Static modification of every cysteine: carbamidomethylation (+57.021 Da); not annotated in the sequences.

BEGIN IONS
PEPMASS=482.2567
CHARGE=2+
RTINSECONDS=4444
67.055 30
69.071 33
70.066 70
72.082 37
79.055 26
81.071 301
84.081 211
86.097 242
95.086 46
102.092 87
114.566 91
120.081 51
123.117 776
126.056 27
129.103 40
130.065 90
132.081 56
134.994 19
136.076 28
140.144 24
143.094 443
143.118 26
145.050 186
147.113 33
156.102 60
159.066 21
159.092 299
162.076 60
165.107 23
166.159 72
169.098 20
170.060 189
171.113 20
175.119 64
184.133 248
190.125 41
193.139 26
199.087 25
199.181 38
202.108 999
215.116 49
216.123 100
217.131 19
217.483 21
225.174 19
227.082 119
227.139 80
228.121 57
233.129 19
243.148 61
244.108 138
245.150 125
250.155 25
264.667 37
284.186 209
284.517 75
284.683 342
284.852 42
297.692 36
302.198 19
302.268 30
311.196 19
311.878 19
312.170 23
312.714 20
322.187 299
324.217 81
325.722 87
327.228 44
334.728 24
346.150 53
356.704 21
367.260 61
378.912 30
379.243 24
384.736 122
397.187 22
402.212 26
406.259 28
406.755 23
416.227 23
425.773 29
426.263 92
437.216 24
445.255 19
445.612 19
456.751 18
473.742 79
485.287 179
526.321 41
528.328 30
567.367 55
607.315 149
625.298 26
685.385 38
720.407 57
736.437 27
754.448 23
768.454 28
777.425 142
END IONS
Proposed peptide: WGIGIDFR [99%]
Mods: none
Intensity explained: 17%
Bond coverage: 6 of 7
Species: Ectocarpus siliculosus
Order taken from the database: G4-I5
Peaks accounted for:
ion	m/z
imm L/I	86.097
imm F	120.081
imm W	159.092
y1	175.119
b2	244.108
y2	322.187
y3	437.216
parent-NH3++	473.742
y5	607.315
y6	720.407
y7	777.425

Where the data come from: The origin of the sample is Ectocarpus siliculosus. Conditions of this sample: strain: Ec32; material: histones from isolated nuclei; extract: acid-extracted histones, SDS-PAGE gel band, protease digest. Cleavage enzyme: trypsin. How were the spectra acquired? On Q Exactive HF-X, using HCD.